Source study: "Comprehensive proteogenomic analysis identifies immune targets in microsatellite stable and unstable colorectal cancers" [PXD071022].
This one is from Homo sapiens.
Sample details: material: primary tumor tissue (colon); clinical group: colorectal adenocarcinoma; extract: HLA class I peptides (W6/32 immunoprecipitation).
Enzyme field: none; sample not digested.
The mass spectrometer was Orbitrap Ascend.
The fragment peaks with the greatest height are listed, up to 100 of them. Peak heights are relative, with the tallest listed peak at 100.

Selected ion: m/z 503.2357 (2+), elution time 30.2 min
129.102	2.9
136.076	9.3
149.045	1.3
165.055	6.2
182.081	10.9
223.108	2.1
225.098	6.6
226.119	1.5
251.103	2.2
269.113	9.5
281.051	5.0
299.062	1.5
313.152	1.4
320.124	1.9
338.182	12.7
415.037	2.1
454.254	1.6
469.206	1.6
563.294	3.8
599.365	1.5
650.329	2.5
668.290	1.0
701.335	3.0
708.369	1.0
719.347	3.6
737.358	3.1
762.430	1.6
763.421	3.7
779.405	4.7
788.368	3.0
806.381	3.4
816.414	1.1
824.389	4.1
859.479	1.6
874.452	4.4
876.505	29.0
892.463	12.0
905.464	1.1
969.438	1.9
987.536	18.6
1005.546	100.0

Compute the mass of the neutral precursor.
The expression (m/z − 1.00728) × 2 evaluates to 1004.457 Da.

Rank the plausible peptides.
SHIPQSSSY (confidence 0.99)

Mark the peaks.
y1 (182.081); y2 (269.113); y6 (668.290); b2 (225.098); b3 (338.182); b5 (563.294); b6 (650.329); b7 (737.358); b8 (824.389); y2-H2O (251.103); b7-H2O (719.347); b8-H2O (806.381); internal PQS (313.152); immonium Y (136.076)

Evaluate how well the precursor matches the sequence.
Calculation gives m/z 503.2354, hence an error of +0.5 ppm.